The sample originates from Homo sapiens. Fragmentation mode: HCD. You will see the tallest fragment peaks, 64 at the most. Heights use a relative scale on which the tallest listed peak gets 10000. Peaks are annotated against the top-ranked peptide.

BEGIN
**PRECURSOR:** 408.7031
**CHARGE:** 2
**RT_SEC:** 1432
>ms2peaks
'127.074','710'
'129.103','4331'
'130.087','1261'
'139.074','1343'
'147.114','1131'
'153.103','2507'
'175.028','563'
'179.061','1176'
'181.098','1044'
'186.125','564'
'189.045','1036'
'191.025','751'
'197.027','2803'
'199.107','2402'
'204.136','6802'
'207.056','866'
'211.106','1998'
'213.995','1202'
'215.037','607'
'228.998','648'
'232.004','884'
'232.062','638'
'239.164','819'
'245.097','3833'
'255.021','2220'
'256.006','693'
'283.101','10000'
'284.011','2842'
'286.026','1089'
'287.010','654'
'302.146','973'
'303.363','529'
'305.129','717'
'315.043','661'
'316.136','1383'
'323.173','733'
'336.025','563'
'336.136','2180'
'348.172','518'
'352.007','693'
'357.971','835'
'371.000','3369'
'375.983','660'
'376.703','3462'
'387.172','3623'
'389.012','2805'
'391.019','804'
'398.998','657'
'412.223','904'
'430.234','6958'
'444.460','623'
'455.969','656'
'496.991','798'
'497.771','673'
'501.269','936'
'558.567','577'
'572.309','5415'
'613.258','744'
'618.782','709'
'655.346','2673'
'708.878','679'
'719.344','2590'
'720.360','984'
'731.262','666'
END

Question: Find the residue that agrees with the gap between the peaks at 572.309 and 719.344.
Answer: Peak-to-peak difference 147.035; matches methionine (M) with oxidation, residue mass 147.035.

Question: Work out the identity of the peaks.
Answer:
147.114,y1
204.136,y2
430.234,y4
501.269,y5
572.309,y6
719.344,y7
245.097,b2
316.136,b3
387.172,b4
129.103,y1-H2O
130.087,y1-NH3
186.125,y2-H2O
412.223,y4-H2O
655.346,y7-CH4SO
181.098,b2-CH4SO
323.173,b4-CH4SO
376.703,parent-CH4SO^2

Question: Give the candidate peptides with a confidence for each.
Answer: PM[Oxidation]AAPEGK
Posterior probability: 99%

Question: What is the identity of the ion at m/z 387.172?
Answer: The peak at m/z 387.172 comes from b4, that is, the first 4 residues (PMAA), charge 1+.

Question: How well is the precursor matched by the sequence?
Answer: The error is +8.5 ppm relative to the theoretical m/z of 408.6996.